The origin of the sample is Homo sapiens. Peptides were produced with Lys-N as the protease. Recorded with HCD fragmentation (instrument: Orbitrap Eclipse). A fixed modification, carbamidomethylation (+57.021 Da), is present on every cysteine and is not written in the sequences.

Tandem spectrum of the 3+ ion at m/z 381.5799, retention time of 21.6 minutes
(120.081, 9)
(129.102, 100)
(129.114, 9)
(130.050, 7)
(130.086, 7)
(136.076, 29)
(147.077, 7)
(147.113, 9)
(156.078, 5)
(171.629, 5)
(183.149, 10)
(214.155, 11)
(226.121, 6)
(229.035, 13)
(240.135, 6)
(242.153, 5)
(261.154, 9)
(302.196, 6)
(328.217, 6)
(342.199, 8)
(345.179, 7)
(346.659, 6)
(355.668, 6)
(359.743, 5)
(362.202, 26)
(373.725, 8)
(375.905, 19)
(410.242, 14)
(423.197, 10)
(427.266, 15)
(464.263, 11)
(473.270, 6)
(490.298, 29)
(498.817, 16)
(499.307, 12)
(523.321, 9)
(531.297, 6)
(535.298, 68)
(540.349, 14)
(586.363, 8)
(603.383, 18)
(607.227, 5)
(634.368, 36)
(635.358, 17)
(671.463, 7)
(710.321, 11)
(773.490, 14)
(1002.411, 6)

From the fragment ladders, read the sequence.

Precursor m/z 381.5799, charge 3+, neutral mass 1141.718 Da.

y ladder (C-terminus first), start = water + proton (19.018):
y1 147.113: +128.095 = K
y2 261.154: +114.041 = N
y3 362.202: +101.048 = T
y4 490.298: +128.096 = K
y5 603.383: +113.085 = L/I
y7 773.490: +170.107 = a gap that fits A + V, or G + L/I (order open)
Step from the last y ion to MH+: 369.24 = an unassigned stretch

b ladder as read from the N-terminus, with a proton (1.007) as the base:
b ion 427.266: +426.259 = an unassigned stretch
b ion 540.349: +113.083 = L/I

b 427.266 plus y 773.490 differs from the neutral mass plus two protons by 57.02 = G

So far the sequence reads <369.24>GLLKTNK, with masses in place of the unread parts. Each L may be isoleucine.

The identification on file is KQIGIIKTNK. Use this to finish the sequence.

Gap 369.24 -> KQI (369.238)
The whole peptide comes to 1141.718 Da, against 1141.718 measured.

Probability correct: 99%
Identified fragments:
120.081 → b2-H2O^2+
129.102 → y1-H2O
130.086 → y1-NH3
147.113 → y1
240.135 → b2-NH3
261.154 → y2
302.196 → y5^2+
345.179 → y3-NH3
362.202 → y3
375.905 → parent-NH3^3+
410.242 → b4-NH3
427.266 → b4
473.270 → y4-NH3
490.298 → y4
498.817 → b9^2+
499.307 → y9-NH3^2+
523.321 → b5-NH3
540.349 → b5
586.363 → y5-NH3
603.383 → y5
773.490 → y7